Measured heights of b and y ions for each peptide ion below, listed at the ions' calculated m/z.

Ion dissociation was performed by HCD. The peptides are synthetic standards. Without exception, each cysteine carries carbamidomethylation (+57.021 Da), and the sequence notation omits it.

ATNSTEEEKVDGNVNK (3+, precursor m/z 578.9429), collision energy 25
147.113 / 1% [y1]
173.092 / 21% [b2]
261.156 / 2% [y2]
287.135 / 2% [b3]
323.661 / 1% [y6^2]
360.224 / 1% [y3]
373.196 / 1% [y7^2]
374.167 / 2% [b4]
437.243 / 1% [y8^2]
474.267 / 1% [y4]
475.215 / 1% [b5]
495.722 / 1% [b9^2]
501.764 / 3% [y9^2]
531.289 / 3% [y5]
545.257 / 1% [b10^2]
566.286 / 3% [y10^2]
602.770 / 1% [b11^2]
604.257 / 1% [b6]
630.807 / 8% [y11^2]
646.315 / 4% [y6]
681.331 / 17% [y12^2]
688.302 / 1% [b13^2]
724.847 / 31% [y13^2]
733.300 / 1% [b7]
737.836 / 1% [b14^2]
745.384 / 2% [y7]
781.868 / 100% [y14^2]
794.858 / 1% [b15^2]
832.392 / 9% [y15^2]
862.342 / 1% [b8]
873.479 / 1% [y8]
990.437 / 1% [b9]
1002.521 / 1% [y9]
1131.564 / 1% [y10]
1260.607 / 1% [y11]
1361.654 / 1% [y12]

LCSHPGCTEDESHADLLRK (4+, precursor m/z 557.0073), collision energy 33
147.113 / 5% [y1]
274.122 / 8% [b2]
416.298 / 2% [y3]
426.756 / 19% [y7^2]
470.272 / 15% [y8^2]
498.213 / 11% [b4]
529.382 / 16% [y4]
534.793 / 11% [y9^2]
576.605 / 36% [y15^3]
592.307 / 13% [y10^2]
622.292 / 11% [y16^3]
644.409 / 21% [y5]
651.302 / 16% [y17^3]
656.828 / 8% [y11^2]
704.646 / 74% [y18^3]
707.352 / 13% [y12^2]
715.446 / 35% [y6]
787.367 / 10% [y13^2]
815.878 / 25% [y14^2]
852.505 / 10% [y7]
864.404 / 100% [y15^2]
939.537 / 8% [y8]
1068.580 / 2% [y9]
1183.607 / 5% [y10]

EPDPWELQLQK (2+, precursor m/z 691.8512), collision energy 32
147.113 / 36% [y1]
227.103 / 4% [b2]
275.171 / 30% [y2]
342.130 / 2% [b3]
388.255 / 49% [y3]
472.764 / 4% [y7^2]
516.314 / 39% [y4]
521.290 / 94% [y8^2]
578.803 / 3% [y9^2]
625.262 / 3% [b5]
627.330 / 3% [y10^2]
629.398 / 78% [y5]
754.304 / 2% [b6]
758.441 / 100% [y6]
944.520 / 53% [y7]
995.447 / 4% [b8]
1041.573 / 59% [y8]
1156.600 / 18% [y9]

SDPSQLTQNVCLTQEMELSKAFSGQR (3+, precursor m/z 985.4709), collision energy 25
175.119 / 4% [y1]
203.066 / 5% [b2]
300.119 / 4% [b3]
360.199 / 3% [y3]
387.151 / 8% [b4]
447.231 / 7% [y4]
497.277 / 4% [y9^2]
515.210 / 23% [b5]
561.799 / 3% [y10^2]
594.299 / 7% [y5]
627.319 / 5% [y11^2]
628.294 / 46% [b6]
665.337 / 14% [y6]
729.341 / 15% [b7]
755.870 / 3% [y13^2]
793.432 / 5% [y7]
806.393 / 15% [y14^2]
857.400 / 14% [b8]
862.935 / 7% [y15^2]
880.464 / 11% [y8]
942.951 / 55% [y16^2]
992.485 / 26% [y17^2]
1049.506 / 47% [y18^2]
1070.511 / 7% [b10]
1113.536 / 40% [y19^2]
1122.590 / 3% [y10]
1164.060 / 100% [y20^2]
1220.602 / 56% [y21^2]
1253.631 / 5% [y11]
1284.631 / 12% [y22^2]
1328.147 / 9% [y23^2]
1376.673 / 6% [y24^2]
1382.673 / 3% [y12]

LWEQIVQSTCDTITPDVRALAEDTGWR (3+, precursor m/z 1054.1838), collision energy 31
175.119 / 8% [y1]
300.171 / 68% [b2]
418.220 / 2% [y3]
429.213 / 25% [b3]
519.267 / 64% [y4]
557.272 / 47% [b4]
587.802 / 1% [y10^2]
634.294 / 8% [y5]
637.336 / 62% [y11^2]
670.356 / 29% [b5]
694.849 / 1% [y12^2]
743.376 / 40% [y13^2]
769.424 / 14% [b6]
793.900 / 33% [y14^2]
834.374 / 4% [y7]
850.442 / 8% [y15^2]
897.483 / 5% [b7]
900.966 / 51% [y16^2]
947.458 / 1% [y8]
958.479 / 10% [y17^2]
984.515 / 2% [b8]
1018.495 / 5% [y9]
1038.494 / 18% [y18^2]
1089.018 / 29% [y19^2]
1132.534 / 79% [y20^2]
1196.563 / 66% [y21^2]
1246.098 / 100% [y22^2]
1273.665 / 20% [y11]
1302.640 / 33% [y23^2]
1366.669 / 13% [y24^2]
1431.190 / 18% [y25^2]

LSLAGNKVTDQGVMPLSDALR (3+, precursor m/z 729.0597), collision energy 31
175.119 / 7% [y1]
201.123 / 13% [b2]
288.203 / 4% [y2]
314.207 / 4% [b3]
359.240 / 9% [y3]
385.245 / 5% [b4]
386.222 / 31% [y7^2]
451.742 / 13% [y8^2]
474.267 / 3% [y4]
500.277 / 3% [b10^2]
556.309 / 1% [b6]
561.299 / 15% [y5]
564.306 / 3% [b11^2]
592.817 / 14% [b12^2]
593.816 / 3% [y11^2]
642.351 / 3% [b13^2]
674.383 / 9% [y6]
684.404 / 3% [b7]
701.853 / 1% [y13^2]
771.436 / 100% [y7]
815.435 / 2% [y15^2]
872.457 / 2% [y16^2]
884.520 / 3% [b9]
900.967 / 4% [y17^2]
902.476 / 38% [y8]
936.486 / 6% [y18^2]
949.488 / 1% [b19^2]
993.028 / 4% [y19^2]
999.547 / 3% [b10]
1001.545 / 4% [y9]
1036.544 / 3% [y20^2]
1058.566 / 7% [y10]
1127.605 / 2% [b11]
1184.627 / 8% [b12]
1186.625 / 3% [y11]
1283.695 / 4% [b13]
1301.652 / 2% [y12]
1402.699 / 3% [y13]
1414.736 / 3% [b14]

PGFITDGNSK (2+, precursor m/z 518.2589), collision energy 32
147.113 / 32% [y1]
155.081 / 100% [b2]
234.145 / 16% [y2]
302.150 / 87% [b3]
348.188 / 6% [y3]
405.209 / 42% [y4]
415.234 / 15% [b4]
516.282 / 4% [b5]
520.236 / 26% [y5]
621.284 / 98% [y6]
631.309 / 8% [b6]
734.368 / 52% [y7]
802.373 / 4% [b8]
881.436 / 34% [y8]
938.458 / 74% [y9]

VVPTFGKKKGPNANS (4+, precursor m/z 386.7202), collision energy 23
106.050 / 20% [y1]
199.144 / 48% [b2]
220.093 / 1% [y2]
408.222 / 1% [y8^2]
449.246 / 100% [y13^3]
482.268 / 4% [y14^3]
500.780 / 1% [y10^2]
574.315 / 7% [y11^2]
624.838 / 10% [y12^2]
673.365 / 2% [y13^2]

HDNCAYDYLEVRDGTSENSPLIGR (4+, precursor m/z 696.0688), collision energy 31
175.119 / 9% [y1]
232.140 / 13% [y2]
253.093 / 13% [b2]
278.184 / 48% [y5^2]
299.606 / 5% [b5^2]
321.700 / 4% [y6^2]
345.224 / 22% [y3]
458.309 / 20% [y4]
527.167 / 8% [b4]
555.361 / 100% [y5]
598.204 / 28% [b5]
642.393 / 20% [y6]
742.971 / 6% [b19^3]
750.892 / 14% [y14^2]
756.436 / 15% [y7]
761.267 / 6% [b6]
815.413 / 24% [y15^2]
871.955 / 9% [y16^2]
876.294 / 37% [b7]
953.487 / 9% [y17^2]
1011.000 / 10% [y18^2]
1013.416 / 14% [b17^2]
1039.357 / 21% [b8]
1070.437 / 10% [b18^2]

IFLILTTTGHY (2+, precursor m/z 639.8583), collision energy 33
182.081 / 26% [y1]
261.160 / 100% [b2]
319.140 / 21% [y2]
374.244 / 52% [b3]
376.162 / 16% [y3]
477.209 / 13% [y4]
487.328 / 9% [b4]
578.257 / 18% [y5]
583.316 / 7% [y10^2]
679.305 / 42% [y6]
792.389 / 59% [y7]
905.473 / 35% [y8]
1018.557 / 33% [y9]
1165.625 / 7% [y10]

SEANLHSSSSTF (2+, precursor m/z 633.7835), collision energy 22
166.086 / 100% [y1]
217.082 / 59% [b2]
267.134 / 75% [y2]
288.119 / 13% [b3]
354.166 / 12% [y3]
402.162 / 6% [b4]
441.198 / 4% [y4]
457.204 / 6% [b9^2]
500.720 / 7% [b10^2]
515.246 / 9% [b5]
525.746 / 14% [y10^2]
528.230 / 21% [y5]
551.244 / 39% [b11^2]
590.267 / 4% [y11^2]
615.262 / 8% [y6]
652.305 / 15% [b6]
739.337 / 7% [b7]
752.321 / 16% [y7]
826.369 / 16% [b8]
865.405 / 10% [y8]
913.401 / 42% [b9]
979.448 / 21% [y9]
1000.433 / 56% [b10]
1050.485 / 59% [y10]
1101.481 / 61% [b11]

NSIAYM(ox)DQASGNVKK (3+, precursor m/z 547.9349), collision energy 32
147.113 / 27% [y1]
202.082 / 48% [b2]
275.208 / 24% [y2]
315.166 / 28% [b3]
316.690 / 5% [y6^2]
352.208 / 5% [y7^2]
374.276 / 5% [y3]
386.203 / 6% [b4]
416.238 / 3% [y8^2]
473.751 / 6% [y9^2]
488.319 / 3% [y4]
545.341 / 20% [y5]
547.269 / 53% [y10^2]
628.801 / 70% [y11^2]
664.319 / 100% [y12^2]
703.410 / 53% [y7]
720.861 / 32% [y13^2]
764.377 / 10% [y14^2]
831.468 / 17% [y8]
946.495 / 39% [y9]
1093.531 / 15% [y10]

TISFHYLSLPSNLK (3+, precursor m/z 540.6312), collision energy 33
147.113 / 16% [y1]
215.139 / 40% [b2]
260.197 / 11% [y2]
279.666 / 36% [y5^2]
293.653 / 1% [b5^2]
302.171 / 2% [b3]
336.208 / 1% [y6^2]
374.240 / 9% [y3]
375.184 / 2% [b6^2]
431.727 / 1% [b7^2]
461.272 / 12% [y4]
475.243 / 1% [b8^2]
517.798 / 1% [y9^2]
558.325 / 100% [y5]
586.327 / 51% [y10^2]
659.861 / 3% [y11^2]
671.409 / 10% [y6]
703.377 / 34% [y12^2]
749.362 / 5% [b6]
758.441 / 28% [y7]
759.919 / 4% [y13^2]
862.446 / 2% [b7]
871.525 / 24% [y8]
949.478 / 5% [b8]
1034.588 / 24% [y9]
1062.562 / 1% [b9]
1171.647 / 3% [y10]

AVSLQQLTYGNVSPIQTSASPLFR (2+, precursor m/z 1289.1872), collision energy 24
171.113 / 1% [b2]
175.119 / 16% [y1]
258.145 / 5% [b3]
322.187 / 10% [y2]
371.229 / 4% [b4]
435.271 / 2% [y3]
499.287 / 11% [b5]
532.324 / 68% [y4]
619.356 / 38% [y5]
627.346 / 22% [b6]
652.354 / 1% [y12^2]
690.393 / 14% [y6]
740.430 / 36% [b7]
777.425 / 28% [y7]
787.420 / 1% [y15^2]
841.478 / 20% [b8]
878.473 / 27% [y8]
919.476 / 1% [y17^2]
976.018 / 1% [y18^2]
1004.541 / 19% [b9]
1006.532 / 26% [y9]
1040.047 / 4% [y19^2]
1061.563 / 8% [b10]
1104.076 / 6% [y20^2]
1119.616 / 2% [y10]
1160.618 / 2% [y21^2]
1175.605 / 10% [b11]
1204.134 / 4% [y22^2]
1216.668 / 77% [y11]
1253.669 / 1% [y23^2]
1274.674 / 51% [b12]
1303.700 / 100% [y12]
1361.706 / 17% [b13]
1402.769 / 17% [y13]
1458.759 / 1% [b14]
1516.812 / 13% [y14]
1571.843 / 4% [b15]
1573.833 / 55% [y15]
1699.901 / 3% [b16]
1736.897 / 21% [y16]
1800.949 / 3% [b17]
1837.944 / 22% [y17]
1887.981 / 1% [b18]
1951.028 / 8% [y18]
1959.018 / 1% [b19]